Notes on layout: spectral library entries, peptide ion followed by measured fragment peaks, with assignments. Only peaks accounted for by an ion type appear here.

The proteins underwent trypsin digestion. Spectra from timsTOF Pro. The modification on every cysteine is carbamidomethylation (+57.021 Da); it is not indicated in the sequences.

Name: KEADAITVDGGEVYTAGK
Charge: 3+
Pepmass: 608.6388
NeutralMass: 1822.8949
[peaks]
275.168;21% "y3",
329.184;24% "b3",
376.221;38% "y4",
426.196;22% "b4-H2O",
472.242;21% "b9²⁺",
515.244;56% "b5",
539.280;60% "y5",
600.338;39% "a6",
621.315;26% "y6-NH3",
628.326;91% "b6",
638.351;77% "y6",
701.384;20% "a7",
711.365;67% "b7-H2O",
729.376;81% "b7",
824.419;21% "y8",
881.436;100% "y9",
996.459;53% "y10"
Confidence: 0.99